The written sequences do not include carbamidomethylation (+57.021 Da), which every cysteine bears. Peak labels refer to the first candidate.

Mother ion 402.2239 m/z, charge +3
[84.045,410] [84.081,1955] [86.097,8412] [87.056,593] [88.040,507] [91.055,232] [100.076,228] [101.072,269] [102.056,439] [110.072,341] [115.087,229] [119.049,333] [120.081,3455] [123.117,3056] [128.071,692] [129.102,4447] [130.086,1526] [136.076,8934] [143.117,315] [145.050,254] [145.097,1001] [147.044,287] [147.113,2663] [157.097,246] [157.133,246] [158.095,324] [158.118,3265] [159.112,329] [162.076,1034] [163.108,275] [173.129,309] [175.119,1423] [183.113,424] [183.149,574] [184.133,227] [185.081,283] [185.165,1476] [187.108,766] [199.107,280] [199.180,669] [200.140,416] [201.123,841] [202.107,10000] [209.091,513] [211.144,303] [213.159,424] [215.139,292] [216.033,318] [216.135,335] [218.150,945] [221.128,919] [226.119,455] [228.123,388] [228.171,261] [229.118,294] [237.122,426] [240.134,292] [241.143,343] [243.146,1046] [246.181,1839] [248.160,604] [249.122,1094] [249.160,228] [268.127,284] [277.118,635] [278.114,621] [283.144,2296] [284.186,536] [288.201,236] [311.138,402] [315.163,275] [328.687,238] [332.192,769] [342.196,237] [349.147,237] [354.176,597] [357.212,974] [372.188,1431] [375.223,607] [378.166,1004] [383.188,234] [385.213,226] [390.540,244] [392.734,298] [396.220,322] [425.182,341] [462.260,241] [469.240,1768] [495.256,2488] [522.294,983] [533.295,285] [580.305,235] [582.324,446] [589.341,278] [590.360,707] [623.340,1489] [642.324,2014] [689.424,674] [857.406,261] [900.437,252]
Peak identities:
ion	m/z
imm(L/I)	86.097
y1-H2O+	129.102
imm(F)	120.081
y1+	147.113
imm(K-NH3)	84.081
y2+	246.181
b4+	469.240
y1-NH3+	130.086
y5+	623.340
b3+	372.188
b2+	243.146
internal-TFE	378.166
y4+	522.294
y3-H2O+	357.212
y3+	375.223
b3-H2O+	354.176
a1+	87.056
b2-NH3+	226.119
b5+	582.324
imm(E)	102.056
imm(E-H2O)	84.045
prec-H2O+++	396.220
y2-H2O+	228.171
Ranking: {"NKEPLTFEVK": 0.99}
Modified residues: none
Formula: C55H89N13O17
Monoisotopic mass: 1203.6499 Da
Error: -0.1 ppm
Matched intensity: 37%
Bonds covered: 8 of 9
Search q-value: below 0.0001
Protein match: peptidylprolyl isomerase (Esi_0125_0019, D7FIZ9)
Residues: 220-229
Organism: Ectocarpus siliculosus
Neutral mass: 1203.650 Da
Order not shown by the fragments: N1-K2

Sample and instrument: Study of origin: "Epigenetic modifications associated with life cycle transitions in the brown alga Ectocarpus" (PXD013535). The biological material was derived from Ectocarpus siliculosus. Recorded for this sample: strain: Ec32; material: histones from isolated nuclei; extract: acid-extracted histones, SDS-PAGE gel band, protease digest. The enzyme used for digestion was trypsin. For these measurements the instrument was Q Exactive HF-X and fragmentation was done by HCD.